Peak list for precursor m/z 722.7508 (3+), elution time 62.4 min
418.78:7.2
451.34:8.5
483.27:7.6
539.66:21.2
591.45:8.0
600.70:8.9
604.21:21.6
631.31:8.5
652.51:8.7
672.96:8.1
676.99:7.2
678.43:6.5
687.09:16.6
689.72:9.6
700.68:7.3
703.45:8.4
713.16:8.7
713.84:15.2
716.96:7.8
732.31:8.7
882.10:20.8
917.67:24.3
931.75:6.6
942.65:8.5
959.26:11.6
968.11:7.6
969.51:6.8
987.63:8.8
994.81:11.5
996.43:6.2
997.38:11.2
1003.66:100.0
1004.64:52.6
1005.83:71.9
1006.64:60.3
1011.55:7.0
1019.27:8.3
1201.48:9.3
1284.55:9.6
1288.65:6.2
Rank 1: [TMTpro]-VK[TMTpro]ELEQQLQESAR
Reliability: 0.99
Runners-up: none found
Mods: a TMTpro tag on the N-terminus and a TMTpro tag on K2; Chemical formula: C81[13C]14H162N22[15N]4O30; Calculated mass: 2165.2301 Da; Mass error: +0.2 ppm; Share of listed intensity explained: 25%; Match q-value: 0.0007; Protein match: Pleckstrin homology-like domain family B member 1 (PHLDB1, Q86UU1); Location: 734-746; Order not fixed by the main ion series: L8-E10, S11-A12
Interpreted peaks:
418.78:7.2 <b2²⁺>
451.34:8.5 <n/a>
483.27:7.6 <b3²⁺>
539.66:21.2 <b4²⁺>
591.45:8.0 <n/a>
600.70:8.9 <n/a>
604.21:21.6 <b5²⁺>
631.31:8.5 <n/a>
652.51:8.7 <n/a>
672.96:8.1 <n/a>
676.99:7.2 <n/a>
678.43:6.5 <n/a>
687.09:16.6 <n/a>
689.72:9.6 <n/a>
700.68:7.3 <n/a>
703.45:8.4 <y6>
713.16:8.7 <n/a>
713.84:15.2 <n/a>
716.96:7.8 <precursor-H2O³⁺>
732.31:8.7 <b7²⁺>
882.10:20.8 <y12²⁺>
917.67:24.3 <b10²⁺>
931.75:6.6 <n/a>
942.65:8.5 <n/a>
959.26:11.6 <y8>
968.11:7.6 <n/a>
969.51:6.8 <n/a>
987.63:8.8 <b12-H2O²⁺>
994.81:11.5 <n/a>
996.43:6.2 <b12²⁺>
997.38:11.2 <n/a>
1003.66:100.0 <n/a>
1004.64:52.6 <n/a>
1005.83:71.9 <n/a>
1006.64:60.3 <n/a>
1011.55:7.0 <n/a>
1019.27:8.3 <n/a>
1201.48:9.3 <y10>
1284.55:9.6 <n/a>
1288.65:6.2 <n/a>

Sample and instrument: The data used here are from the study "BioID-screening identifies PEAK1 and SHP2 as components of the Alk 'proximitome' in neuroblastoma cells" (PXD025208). The analysed material came from Homo sapiens. The sample: strain: neuroblastoma cell line expressing inducible ALK-BirA*; material: cells; extract: streptavidin pull-down of biotinylated proteins. Protein digestion was performed with trypsin. The spectra come from Orbitrap Fusion Lumos, and fragmentation was by CID. Fragments were measured at unit resolution, so match them within 0.5 m/z.